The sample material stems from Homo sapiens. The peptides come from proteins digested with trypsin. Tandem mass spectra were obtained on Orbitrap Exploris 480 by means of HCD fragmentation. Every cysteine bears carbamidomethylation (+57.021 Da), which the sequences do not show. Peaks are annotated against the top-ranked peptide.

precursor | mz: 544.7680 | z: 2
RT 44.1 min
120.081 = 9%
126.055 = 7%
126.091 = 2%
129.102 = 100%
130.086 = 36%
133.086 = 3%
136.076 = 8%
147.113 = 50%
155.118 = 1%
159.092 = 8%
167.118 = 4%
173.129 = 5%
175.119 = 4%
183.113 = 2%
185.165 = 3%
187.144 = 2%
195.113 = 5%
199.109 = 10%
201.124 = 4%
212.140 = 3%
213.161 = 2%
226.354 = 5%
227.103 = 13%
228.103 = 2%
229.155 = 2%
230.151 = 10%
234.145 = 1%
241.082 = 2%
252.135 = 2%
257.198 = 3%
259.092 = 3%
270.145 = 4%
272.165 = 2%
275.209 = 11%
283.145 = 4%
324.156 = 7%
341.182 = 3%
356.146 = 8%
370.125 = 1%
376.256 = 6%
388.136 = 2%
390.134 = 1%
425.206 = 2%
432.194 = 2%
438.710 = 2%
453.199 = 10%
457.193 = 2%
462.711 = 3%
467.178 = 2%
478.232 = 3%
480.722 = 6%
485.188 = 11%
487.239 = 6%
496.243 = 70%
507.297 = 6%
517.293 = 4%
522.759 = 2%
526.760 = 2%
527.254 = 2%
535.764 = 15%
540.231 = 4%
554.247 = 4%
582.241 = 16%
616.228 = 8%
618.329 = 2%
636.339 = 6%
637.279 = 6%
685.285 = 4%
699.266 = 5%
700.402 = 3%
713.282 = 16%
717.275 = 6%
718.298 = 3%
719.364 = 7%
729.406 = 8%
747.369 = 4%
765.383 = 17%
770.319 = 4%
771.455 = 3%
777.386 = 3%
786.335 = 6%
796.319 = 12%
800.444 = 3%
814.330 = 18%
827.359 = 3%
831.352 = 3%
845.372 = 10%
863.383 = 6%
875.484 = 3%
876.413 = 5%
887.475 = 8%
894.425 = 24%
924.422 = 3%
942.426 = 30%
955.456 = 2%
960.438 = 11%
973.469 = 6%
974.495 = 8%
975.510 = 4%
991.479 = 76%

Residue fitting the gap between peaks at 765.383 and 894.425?
The two peaks differ by 129.042; this matches glutamate (E), residue mass 129.043.

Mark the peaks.
147.113 [y1 +K] | 275.209 [y2 +K] | 376.256 [y3 +T] | 507.297 [y4 +M] | 636.339 [y5 +E] | 765.383 [y6 +E] | 894.425 [y7 +E] | 991.479 [y8 +P] | 496.243 [y8 2+] | 195.113 [b2 +PP] | 324.156 [b3 +E] | 453.199 [b4 +E] | 582.241 [b5 +E] | 713.282 [b6 +M] | 814.330 [b7 +T] | 942.426 [b8 +K] | 129.102 [y1-H2O] | 130.086 [y1-NH3] | 257.198 [y2-H2O] | 618.329 [y5-H2O] | 747.369 [y6-H2O] | 876.413 [y7-H2O] | 438.710 [y7-H2O 2+] | 973.469 [y8-H2O] | 487.239 [y8-H2O 2+] | 796.319 [b7-H2O] | 924.422 [b8-H2O] | 462.711 [b8-H2O 2+] | 167.118 [a2] | 425.206 [a4] | 554.247 [a5] | 685.285 [a6] | 786.335 [a7] | 535.764 [p-H2O 2+] | 199.109 [int(PE-CO)] | 212.140 [int(TK-H2O)] | 227.103 [int(PE)] | 230.151 [int(TK)] | 241.082 [int(EE-H2O)] | 259.092 [int(EE)] | 356.146 [int(PEE)] | 370.125 [int(EEE-H2O)] | 388.136 [int(EEE)] | 390.134 [int(EEM)] | 485.188 [int(PEEE)] | 616.228 [int(PEEEM)] | 717.275 [int(PEEEMT)]

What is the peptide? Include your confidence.
PPEEEMTKK
Reliability: 99%

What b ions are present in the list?
b2, b3, b4, b5, b6, b7 and b8.